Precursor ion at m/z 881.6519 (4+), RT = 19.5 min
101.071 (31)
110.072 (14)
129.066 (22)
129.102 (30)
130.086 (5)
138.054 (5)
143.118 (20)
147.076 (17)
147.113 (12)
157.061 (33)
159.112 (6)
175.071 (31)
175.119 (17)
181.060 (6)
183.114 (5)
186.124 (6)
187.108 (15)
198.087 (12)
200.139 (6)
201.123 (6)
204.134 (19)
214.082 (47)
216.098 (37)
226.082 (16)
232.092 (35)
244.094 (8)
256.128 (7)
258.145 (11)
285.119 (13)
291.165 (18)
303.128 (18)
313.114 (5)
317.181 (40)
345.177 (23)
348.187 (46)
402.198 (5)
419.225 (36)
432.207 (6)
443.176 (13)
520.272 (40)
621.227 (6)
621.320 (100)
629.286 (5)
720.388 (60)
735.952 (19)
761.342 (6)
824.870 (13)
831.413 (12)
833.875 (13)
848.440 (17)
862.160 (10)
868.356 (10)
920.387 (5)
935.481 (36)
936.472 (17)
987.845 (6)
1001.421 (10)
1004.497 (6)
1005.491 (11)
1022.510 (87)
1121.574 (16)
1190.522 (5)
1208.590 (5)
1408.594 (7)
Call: SSGISSQNSSTSDGDRSVSSQSSSSVSSQVTTAGSGK
Confidence: confident
Calculated monoisotopic mass: 3522.5790 Da
Species: Homo sapiens
Measured neutral mass: 3522.578 Da
Residues the ladder does not order: S6-N8, S9-S25
Fragment assignments:
147.113 y1
204.134 y2
291.165 y3
348.187 y4
419.225 y5
520.272 y6
621.320 y7
720.388 y8
848.440 y9
935.481 y10
1022.510 y11
1121.574 y12
175.071 b2
232.092 b3
345.177 b4
432.207 b5
761.342 b8
129.102 y1-H2O
130.086 y1-NH3
186.124 y2-H2O
187.108 y2-NH3
402.198 y5-NH3
831.413 y9-NH3
1004.497 y11-H2O
1005.491 y11-NH3
157.061 b2-H2O
214.082 b3-H2O
629.286 b7-H2O
147.076 a2
317.181 a4
129.066 internal-AG
183.114 internal-IS-H2O
198.087 internal-SQ-H2O
201.123 internal-IS
216.098 internal-SQ
258.145 internal-SGI
285.119 internal-SSQ-H2O
303.128 internal-SSQ
101.071 Imm-Q

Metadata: Source organism: Homo sapiens. Proteolysis: trypsin. Fragmented using HCD.